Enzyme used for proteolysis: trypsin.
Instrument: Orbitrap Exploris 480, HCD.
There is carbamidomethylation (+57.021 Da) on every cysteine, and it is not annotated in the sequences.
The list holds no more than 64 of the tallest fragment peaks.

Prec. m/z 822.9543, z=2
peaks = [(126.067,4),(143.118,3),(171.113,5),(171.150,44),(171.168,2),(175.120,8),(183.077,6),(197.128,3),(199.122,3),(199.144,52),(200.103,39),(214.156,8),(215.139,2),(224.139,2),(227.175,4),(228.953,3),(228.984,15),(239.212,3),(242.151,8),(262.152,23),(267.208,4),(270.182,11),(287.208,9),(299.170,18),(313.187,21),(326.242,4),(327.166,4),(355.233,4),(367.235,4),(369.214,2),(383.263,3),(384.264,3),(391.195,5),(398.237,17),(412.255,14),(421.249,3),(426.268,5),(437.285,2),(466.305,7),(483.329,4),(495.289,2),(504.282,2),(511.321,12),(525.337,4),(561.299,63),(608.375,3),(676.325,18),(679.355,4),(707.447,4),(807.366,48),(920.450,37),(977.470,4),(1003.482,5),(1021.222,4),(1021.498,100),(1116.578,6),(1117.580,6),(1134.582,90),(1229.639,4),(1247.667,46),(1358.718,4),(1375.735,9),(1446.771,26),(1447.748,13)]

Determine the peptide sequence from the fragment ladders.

With a charge of 2+, the precursor at m/z 822.9543 amounts to 1643.894 Da as a neutral molecule.

y series (read from the C-terminus; start 19.018, water plus a proton):
y1 175.120: +156.102 = R
y2 262.152: +87.032 = S
y3 391.195: +129.043 = E
y4 504.282: +113.087 = L/I
y5 561.299: +57.017 = G
y6 676.325: +115.026 = D
y7 807.366: +131.041 = M
y8 920.450: +113.084 = L/I
y9 1021.498: +101.048 = T
y10 1134.582: +113.084 = L/I
y11 1247.667: +113.085 = L/I
y12 1375.735: +128.068 = Q
y13 1446.771: +71.036 = A
What remains between the final y ion and the whole peptide (MH+)? 198.13 = perhaps V + V

With a proton (1.007) as the starting point, the b ladder from the N-terminus reads:
b2 199.144: +198.137 = perhaps V + V
b3 270.182: +71.038 = A
b4 398.237: +128.055 = Q
b5 511.321: +113.084 = L/I

Partial sequence: [198.137 Da]AQLLTLMDGLESR. Read L as L or I.

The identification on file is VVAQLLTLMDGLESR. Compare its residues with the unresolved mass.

Gap 198.137 -> VV (198.137)
Total: 1643.892 Da calculated, 1643.894 Da from the precursor.

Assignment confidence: 99%
Assignments: 175.120: y1, 262.152: y2, 391.195: y3, 504.282: y4, 561.299: y5, 676.325: y6, 807.366: y7, 920.450: y8, 1021.498: y9, 1134.582: y10, 1247.667: y11, 1375.735: y12, 1446.771: y13, 199.144: b2, 270.182: b3, 398.237: b4, 511.321: b5, 1003.482: y9-H2O, 1116.578: y10-H2O, 1229.639: y11-H2O, 1358.718: y12-NH3, 679.355: y12-H2O++, 707.447: b7-H2O, 171.150: a2, 483.329: a5, 143.118: VA-CO internal, 171.113: VA internal, 197.128: LT-H2O internal, 200.103: AQ internal, 214.156: QL-CO internal, 215.139: LT internal, 227.175: LL internal, 242.151: QL internal, 299.170: VAQ internal, 313.187: AQL internal, 355.233: QLL internal, 412.255: VAQL internal, 426.268: AQLL internal, 1117.580: y10-H2O isotope